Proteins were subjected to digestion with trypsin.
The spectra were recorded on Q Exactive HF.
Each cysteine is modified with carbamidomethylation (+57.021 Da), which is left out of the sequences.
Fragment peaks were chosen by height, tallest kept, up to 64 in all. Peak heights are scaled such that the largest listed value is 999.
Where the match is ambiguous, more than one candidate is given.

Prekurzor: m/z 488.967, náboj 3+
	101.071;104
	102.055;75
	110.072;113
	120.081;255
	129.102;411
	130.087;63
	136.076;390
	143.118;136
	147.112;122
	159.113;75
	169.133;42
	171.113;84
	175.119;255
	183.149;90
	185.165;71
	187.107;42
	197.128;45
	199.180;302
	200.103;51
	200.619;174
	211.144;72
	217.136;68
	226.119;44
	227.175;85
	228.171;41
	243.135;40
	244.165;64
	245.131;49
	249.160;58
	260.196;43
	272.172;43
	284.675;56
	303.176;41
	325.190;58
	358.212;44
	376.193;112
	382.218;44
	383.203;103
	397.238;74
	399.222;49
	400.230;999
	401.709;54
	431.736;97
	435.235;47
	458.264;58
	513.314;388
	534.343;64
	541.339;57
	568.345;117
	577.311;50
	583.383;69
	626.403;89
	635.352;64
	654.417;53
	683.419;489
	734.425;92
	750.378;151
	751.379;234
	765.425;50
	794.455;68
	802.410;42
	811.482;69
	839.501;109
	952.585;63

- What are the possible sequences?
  {"VKELLAQGLLPQR": "very strong, 98%"}

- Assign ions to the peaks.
  175.119	y1
303.176	y2
400.230	y3
200.619	y3^2
513.314	y4
626.403	y5
683.419	y6
811.482	y7
228.171	b2
583.383	b5
654.417	b6
839.501	b8
952.585	b9
382.218	y3-H2O
383.203	y3-NH3
794.455	y7-NH3
211.144	b2-NH3
143.118	int GL-CO
171.113	int GL
199.180	int LL-CO
200.103	int AQ
226.119	int PQ
227.175	int LL
243.135	int EL
101.071	Imm-Q
102.055	Imm-E

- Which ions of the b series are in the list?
  b2, b5, b6, b8 and b9.

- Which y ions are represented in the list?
  y1, y2, y3, y4, y5, y6 and y7.

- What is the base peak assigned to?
  That peak, m/z 400.230, is y3: the last 3 residues (PQR), charge 1+.

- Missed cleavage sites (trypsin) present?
  1, on the C-terminal side of K2.